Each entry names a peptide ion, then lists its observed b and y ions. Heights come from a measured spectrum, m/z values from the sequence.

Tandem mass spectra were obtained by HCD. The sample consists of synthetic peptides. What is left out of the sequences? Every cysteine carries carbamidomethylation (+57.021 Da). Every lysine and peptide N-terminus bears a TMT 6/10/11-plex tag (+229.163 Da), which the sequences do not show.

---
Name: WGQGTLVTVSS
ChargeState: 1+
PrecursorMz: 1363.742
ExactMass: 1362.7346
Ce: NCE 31
x: [416.250,473.271,601.330,658.351,759.399,872.483,948.500,971.551,1072.599,1171.667,1258.699]
rel_int: [2099,1000,2900,1700,5698,9599,200,9999,7001,3401,2199]
assignment: ["b_1","b_2","b_3","b_4","b_5","b_6","y_10","b_7","b_8","b_9","b_10"]

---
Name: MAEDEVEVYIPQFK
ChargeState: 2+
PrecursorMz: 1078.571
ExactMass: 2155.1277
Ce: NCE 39
x: [361.211,376.276,432.248,523.344,561.290,651.403,676.317,748.456,805.360,861.540,904.428,1024.603,1033.471,1132.539,1252.714,1295.603,1408.687]
rel_int: [2300,2800,1700,2800,1100,600,4099,9999,4399,900,2300,600,5000,3100,300,2199,800]
assignment: ["b_1","y_1","b_2","y_2","b_3","y_3","b_4","y_4","b_5","y_5","b_6","y_6","b_7","b_8","y_8","b_9","b_10"]

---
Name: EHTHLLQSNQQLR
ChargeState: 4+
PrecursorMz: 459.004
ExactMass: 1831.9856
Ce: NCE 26
x: [175.119,248.639,288.203,363.540,367.693,416.262,424.235,430.565,437.230,473.251,480.777,496.272,544.320,544.806,588.322,597.319,645.344,658.363,734.378,745.395]
rel_int: [1600,300,1999,900,1700,2300,4499,500,300,300,3899,300,2300,9999,1100,400,900,500,300,300]
assignment: ["y_1","b_2++","y_2","b_7+++","b_4++","y_3","b_5++","b_9+++","y_7++","b_10+++","b_6++","b_2","y_4","b_7++","b_8++","b_3","b_9++","y_5","b_4","y_6"]

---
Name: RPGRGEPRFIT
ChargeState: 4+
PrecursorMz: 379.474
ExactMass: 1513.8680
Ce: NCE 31
x: [120.066,193.639,232.820,251.828,294.842,327.193,377.238,379.226,380.218,386.271,428.249,441.759,465.944,490.285,565.309,633.372]
rel_int: [4655,3964,1207,517,9999,517,172,9828,2932,172,4482,1034,1379,517,2759,5346]
assignment: ["y_1","b_1++","b_4+++","b_5+++","b_6+++","b_7+++","b_5++","b_8+++","y_3","b_1","b_9+++","b_6++","b_10+++","b_7++","y_10++","y_5"]

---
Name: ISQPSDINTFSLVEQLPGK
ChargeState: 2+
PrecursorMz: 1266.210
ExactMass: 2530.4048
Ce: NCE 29
x: [343.254,376.276,430.286,433.297,530.350,558.345,643.434,742.430,771.493,857.457,900.535,970.541,987.541,999.604,1084.584,1112.688,1185.631,1199.720,1332.700,1346.788,1419.732,1447.836,1532.816,1561.879,1631.884,1674.963,1760.927,1888.985,1974.074]
rel_int: [1300,800,700,200,9999,3100,1600,200,1000,2600,1500,1100,300,800,700,400,600,800,700,400,500,200,600,500,800,700,500,600,800]
assignment: ["b_1","y_1","b_2","y_2","y_3","b_3","y_4","b_5","y_5","b_6","y_6","b_7","y_16++","y_7","b_8","y_8","b_9","y_9","b_10","y_10","b_11","y_11","b_12","y_12","b_13","y_13","b_14","b_15","y_16"]

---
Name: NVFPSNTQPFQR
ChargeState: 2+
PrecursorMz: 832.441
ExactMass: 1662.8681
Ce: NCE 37
x: [175.119,303.178,344.213,443.282,547.299,590.350,675.357,774.435,776.405,888.478,890.448,977.480,989.525,1074.533,1117.584,1221.601,1320.670,1489.764]
rel_int: [3401,400,9101,7402,3200,7099,700,800,900,1400,700,900,1000,9999,1800,4599,2199,1600]
assignment: ["y_1","y_2","b_1","b_2","y_4","b_3","y_5","b_5","y_6","b_6","y_7","y_8","b_7","y_9","b_8","y_10","y_11","b_11"]

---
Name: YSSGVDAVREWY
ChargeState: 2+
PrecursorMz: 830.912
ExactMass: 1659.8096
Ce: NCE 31
x: [393.234,480.266,582.814,624.319,647.335,723.387,740.375,823.410,838.414,909.452,1008.520,1094.526,1181.559,1268.591]
rel_int: [2500,833,2500,833,2500,833,2500,9999,9164,2500,1666,833,833,3332]
assignment: ["b_1","b_2","b_9++","b_4","b_10++","b_5","b_11++","y_6","b_6","b_7","b_8","y_9","y_10","y_11"]

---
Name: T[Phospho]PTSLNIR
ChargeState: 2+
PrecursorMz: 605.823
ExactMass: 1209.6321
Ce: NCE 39
x: [175.119,288.203,400.735,402.246,411.184,515.330,602.362,703.410,800.462,923.444]
rel_int: [5800,1100,400,700,5200,700,1500,2099,9999,400]
assignment: ["y_1","y_2","y_7++","y_3","b_1","y_4","y_5","y_6","y_7","b_6"]

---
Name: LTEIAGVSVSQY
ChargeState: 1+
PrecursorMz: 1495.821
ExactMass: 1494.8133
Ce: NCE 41
x: [343.254,444.302,573.345,686.429,757.466,814.487,913.556,1000.588]
rel_int: [4099,3300,9999,3300,1899,2300,400,200]
assignment: ["b_1","b_2","b_3","b_4","b_5","b_6","b_7","b_8"]